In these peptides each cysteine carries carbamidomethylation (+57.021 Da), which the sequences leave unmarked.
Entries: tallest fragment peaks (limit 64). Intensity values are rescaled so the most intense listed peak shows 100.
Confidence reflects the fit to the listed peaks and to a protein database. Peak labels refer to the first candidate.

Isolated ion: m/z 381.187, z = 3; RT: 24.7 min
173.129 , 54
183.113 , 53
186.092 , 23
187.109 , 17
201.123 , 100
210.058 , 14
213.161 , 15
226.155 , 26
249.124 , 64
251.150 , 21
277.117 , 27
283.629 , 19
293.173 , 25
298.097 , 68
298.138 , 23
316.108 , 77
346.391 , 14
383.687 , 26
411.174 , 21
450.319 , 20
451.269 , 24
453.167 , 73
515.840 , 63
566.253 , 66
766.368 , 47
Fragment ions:
  316.11 y2 +CH
  453.17 y3 +H
  566.25 y4 +L
  283.63 y4^2
  766.37 y6 +SI
  383.69 y6^2
  277.12 b2 +FE
  298.10 y2-18
  249.12 a2
  173.13 int(SI-28)
  183.11 int(SI-18)
  187.11 int(VS)
  201.12 int(SI)
  251.15 int(LH)
  451.27 int(SILH)
Match: FEVSILHCH
P(correct): 0.99
Next best: none close
PTMs: only the fixed ones; Intensity explained: 75%; Cleavages seen: 5 of 8; Order not fixed by the main ion series: F1-E2, S4-I5, C8-H9

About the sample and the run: organism=Mustela nigripes. Sample details: material: semen (pooled by diet group); method: C18 nanoLC 60 min, Orbitrap Exploris 480, data-dependent acquisition. Digestion protease: trypsin.